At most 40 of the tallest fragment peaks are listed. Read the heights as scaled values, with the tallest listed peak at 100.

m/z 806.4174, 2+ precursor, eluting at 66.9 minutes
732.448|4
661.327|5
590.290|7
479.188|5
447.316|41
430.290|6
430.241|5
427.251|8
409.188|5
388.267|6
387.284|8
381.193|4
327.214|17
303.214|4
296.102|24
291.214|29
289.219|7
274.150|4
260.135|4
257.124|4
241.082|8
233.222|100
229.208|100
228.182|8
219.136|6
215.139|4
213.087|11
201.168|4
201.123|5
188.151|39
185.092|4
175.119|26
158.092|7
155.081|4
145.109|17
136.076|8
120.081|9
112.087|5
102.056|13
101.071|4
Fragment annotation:
175.119	y1
447.316	y2
732.448	y5
296.102	b1
409.188	b2
158.092	y1-NH3
430.290	y2-NH3
381.193	a2
102.056	Imm-E
112.087	Imm-R-NH3
145.109	cleaved tag
Potential peptides:
1. [iTRAQ4plex]-C[Trioxidation]LEDNLGIDK[iTRAQ4plex]R (confidence 0.90)
Modified residues: an iTRAQ 4-plex tag on the N-terminus, trioxidation on C1 and an iTRAQ 4-plex tag on K10; Molecular formula: C60[13C]6H114N18[15N]2O24S; Calculated mass: 1610.8178 Da; Mass error: +1.5 ppm; Explained intensity: 26%; Precursor neutral mass: 1610.820 Da; Order not fixed by the main ion series: E3-L6, G7-D9

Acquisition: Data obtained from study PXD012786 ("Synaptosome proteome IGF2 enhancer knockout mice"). Sample: Mus musculus. Striatal synaptosomes isolated by sucrose gradient, run briefly into SDS-PAGE, in-gel trypsin digestion, iTRAQ 4-plex labelling, high-pH reverse-phase fractionation (8 fractions), nano-LC-MS/MS on Q Exactive HF-X, data-dependent acquisition. Conditions of this sample: strain: 129S1 background; material: striatal synaptosomes; itraq channels: wild type and Igf2 enhancer knockout striatum pools. Proteins were subjected to digestion with trypsin.